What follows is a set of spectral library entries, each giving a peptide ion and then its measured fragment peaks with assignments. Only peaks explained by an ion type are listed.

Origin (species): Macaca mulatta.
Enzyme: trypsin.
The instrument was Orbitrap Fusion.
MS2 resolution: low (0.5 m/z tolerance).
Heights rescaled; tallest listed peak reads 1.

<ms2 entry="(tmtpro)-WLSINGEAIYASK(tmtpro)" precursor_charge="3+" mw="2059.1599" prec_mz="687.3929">
<x>451.37 520.36 538.40 588.34 591.44 592.34 604.34 609.43 610.45 644.89 726.44 754.50 761.95 772.53 773.53 805.45 885.62 1104.70 1175.74 1176.66 1288.84 1289.78</x>
<h>0.89 0.03 0.89 0.48 0.09 0.03 0.06 0.49 0.12 1.00 0.69 0.10 0.96 0.53 0.18 0.67 0.04 0.04 0.14 0.08 0.07 0.03</h>
<annotation>"y1" "y2-H2O" "y2" "b8++" "y3-H2O" "y3-H2O isotope" "b2" "y3" "y3 isotope" "b9++" "b10++" "y4-H2O" "b11++" "y4" "y4 isotope" "b12++" "y5" "b7" "b8" "b8 isotope" "b9" "b9 isotope"</annotation>
</ms2>
Confidence in the match: 99%

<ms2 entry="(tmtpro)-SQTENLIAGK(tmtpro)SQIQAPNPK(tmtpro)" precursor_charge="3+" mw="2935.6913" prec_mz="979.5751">
<x>548.38 759.48 760.44 826.10 830.55 864.52 869.59 888.61 924.09 933.60 941.56 958.50 990.16 1054.16 1071.72 1089.72 1161.67 1162.72 1195.26 1286.84</x>
<h>0.42 0.91 0.30 0.20 0.28 0.11 0.12 0.21 0.30 0.31 0.13 0.11 0.27 0.49 0.12 1.00 0.22 0.13 0.20 0.17</h>
<annotation>"y2" "y4" "y4 isotope" "b10++" "y5" "b5" "b11++" "y11++" "y12++" "b12++" "y6-NH3" "y6" "b13++" "b14++" "y7" "b15++" "b8" "b8 isotope" "b17++" "y9"</annotation>
</ms2>
Confidence in the match: 99%

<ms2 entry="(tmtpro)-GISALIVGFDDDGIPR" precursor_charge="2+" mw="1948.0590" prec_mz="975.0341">
<x>442.27 443.29 475.35 557.31 558.31 615.45 633.40 634.41 672.39 673.32 746.52 747.49 859.57 860.56 934.38 958.64 959.66 991.44 1015.58 1016.68 1090.57 1203.66 1277.84 1316.68 1317.71 1387.75 1392.82 1393.80 1474.83 1507.89 1508.86 1677.96</x>
<h>0.97 0.18 0.32 0.64 0.27 0.17 0.40 0.11 0.94 0.25 0.91 0.34 0.69 0.44 0.17 0.69 0.43 0.65 0.26 0.12 0.60 0.35 0.36 0.27 0.22 0.11 0.48 0.35 0.34 1.00 0.83 0.12</h>
<annotation>"y4" "y4 isotope" "b2" "y5" "y5 isotope" "b4-H2O" "b4" "b4 isotope" "y6" "y6 isotope" "b5" "b5 isotope" "b6" "b6 isotope" "y8" "b7" "b7 isotope" "y9" "b8" "b8 isotope" "y10" "y11" "b10" "y12" "y12 isotope" "y13" "b11" "b11 isotope" "y14" "b12" "b12 isotope" "b14"</annotation>
</ms2>
Confidence in the match: 99%

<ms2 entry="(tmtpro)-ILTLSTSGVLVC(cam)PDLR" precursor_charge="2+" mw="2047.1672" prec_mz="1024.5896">
<x>418.33 531.37 632.41 660.24 745.48 759.37 872.50 905.64 1002.66 1015.62 1115.59 1216.76 1289.85 1303.73 1388.96 1416.81 1417.96 1517.86 1518.89 1548.93 1630.93 1631.85 1761.05</x>
<h>0.56 0.52 0.29 0.43 0.40 0.26 0.32 0.38 0.22 0.54 0.24 0.25 0.47 0.58 0.83 0.45 0.27 0.59 0.26 0.29 1.00 0.36 0.38</h>
<annotation>"b1" "b2" "b3" "y5" "b4" "y6" "y7" "a6" "b7-H2O" "prec-H2O++" "y10" "y11" "b10" "y12" "b11" "y13" "y13 isotope" "y14" "y14 isotope" "b12" "y15" "y15 isotope" "b14"</annotation>
</ms2>
Confidence in the match: 99%